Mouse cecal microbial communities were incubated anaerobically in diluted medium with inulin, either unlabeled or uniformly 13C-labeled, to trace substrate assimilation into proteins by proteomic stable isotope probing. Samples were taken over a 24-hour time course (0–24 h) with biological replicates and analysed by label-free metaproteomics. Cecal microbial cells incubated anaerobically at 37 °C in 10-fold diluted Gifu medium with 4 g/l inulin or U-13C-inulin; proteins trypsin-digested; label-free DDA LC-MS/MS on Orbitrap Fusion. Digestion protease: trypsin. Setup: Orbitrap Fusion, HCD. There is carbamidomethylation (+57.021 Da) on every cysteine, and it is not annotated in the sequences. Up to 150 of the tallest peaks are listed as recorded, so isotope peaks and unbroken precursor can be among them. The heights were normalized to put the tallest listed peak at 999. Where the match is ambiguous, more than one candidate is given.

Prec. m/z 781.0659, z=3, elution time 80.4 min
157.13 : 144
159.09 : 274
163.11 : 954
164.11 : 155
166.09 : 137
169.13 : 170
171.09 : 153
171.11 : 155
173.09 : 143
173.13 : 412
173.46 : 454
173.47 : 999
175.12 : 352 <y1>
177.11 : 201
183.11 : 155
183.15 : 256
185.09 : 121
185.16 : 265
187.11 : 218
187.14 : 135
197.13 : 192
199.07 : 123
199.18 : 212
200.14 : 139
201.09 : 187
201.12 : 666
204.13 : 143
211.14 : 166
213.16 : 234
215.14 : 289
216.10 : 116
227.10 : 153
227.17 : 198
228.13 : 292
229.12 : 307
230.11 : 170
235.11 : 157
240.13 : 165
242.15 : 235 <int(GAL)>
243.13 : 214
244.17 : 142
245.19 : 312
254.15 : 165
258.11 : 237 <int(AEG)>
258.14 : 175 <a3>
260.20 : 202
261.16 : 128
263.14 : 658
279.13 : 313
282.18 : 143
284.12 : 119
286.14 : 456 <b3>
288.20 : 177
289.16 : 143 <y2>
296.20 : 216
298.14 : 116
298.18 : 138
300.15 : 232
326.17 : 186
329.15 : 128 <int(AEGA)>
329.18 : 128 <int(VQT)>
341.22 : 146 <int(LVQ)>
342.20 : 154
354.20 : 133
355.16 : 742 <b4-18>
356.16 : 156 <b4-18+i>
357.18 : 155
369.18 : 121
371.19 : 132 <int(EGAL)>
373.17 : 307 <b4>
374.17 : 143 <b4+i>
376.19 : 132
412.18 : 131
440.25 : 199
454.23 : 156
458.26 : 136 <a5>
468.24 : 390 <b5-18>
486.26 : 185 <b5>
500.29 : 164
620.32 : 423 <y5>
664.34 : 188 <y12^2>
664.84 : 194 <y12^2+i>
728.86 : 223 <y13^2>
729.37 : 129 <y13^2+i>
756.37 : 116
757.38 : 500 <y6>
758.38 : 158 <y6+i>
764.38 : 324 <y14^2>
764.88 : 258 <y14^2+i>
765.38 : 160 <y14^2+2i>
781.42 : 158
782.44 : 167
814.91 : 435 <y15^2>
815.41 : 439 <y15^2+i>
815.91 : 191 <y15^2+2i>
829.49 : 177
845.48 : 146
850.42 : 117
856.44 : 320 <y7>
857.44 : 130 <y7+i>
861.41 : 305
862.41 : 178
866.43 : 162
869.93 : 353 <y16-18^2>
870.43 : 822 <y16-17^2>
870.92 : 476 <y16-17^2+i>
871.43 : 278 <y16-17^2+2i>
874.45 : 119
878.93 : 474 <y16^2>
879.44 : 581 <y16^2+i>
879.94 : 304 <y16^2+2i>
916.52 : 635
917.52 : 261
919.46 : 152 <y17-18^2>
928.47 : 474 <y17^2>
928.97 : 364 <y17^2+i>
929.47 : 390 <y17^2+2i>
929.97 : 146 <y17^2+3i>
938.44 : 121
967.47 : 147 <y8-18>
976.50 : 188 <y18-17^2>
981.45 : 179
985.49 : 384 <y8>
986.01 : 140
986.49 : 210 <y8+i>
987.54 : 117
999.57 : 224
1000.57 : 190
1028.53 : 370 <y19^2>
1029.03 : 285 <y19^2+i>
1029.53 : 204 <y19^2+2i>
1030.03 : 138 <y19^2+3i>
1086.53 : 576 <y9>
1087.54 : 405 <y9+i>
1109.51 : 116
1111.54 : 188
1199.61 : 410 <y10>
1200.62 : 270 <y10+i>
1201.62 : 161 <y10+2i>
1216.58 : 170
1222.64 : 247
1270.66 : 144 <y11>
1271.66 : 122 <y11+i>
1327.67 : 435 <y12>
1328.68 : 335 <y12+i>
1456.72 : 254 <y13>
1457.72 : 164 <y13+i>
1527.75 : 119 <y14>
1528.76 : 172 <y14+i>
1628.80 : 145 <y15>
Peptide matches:
#1 DGISLVQTAEGALTEVHSMLNR	99%
Calculated monoisotopic mass: 2340.1744 Da
Error: +0.6 ppm
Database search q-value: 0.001
Observed mass: 2340.176 Da
Specificity: one end was not made by the enzyme
Order taken from the database: D1-I3, S18-L20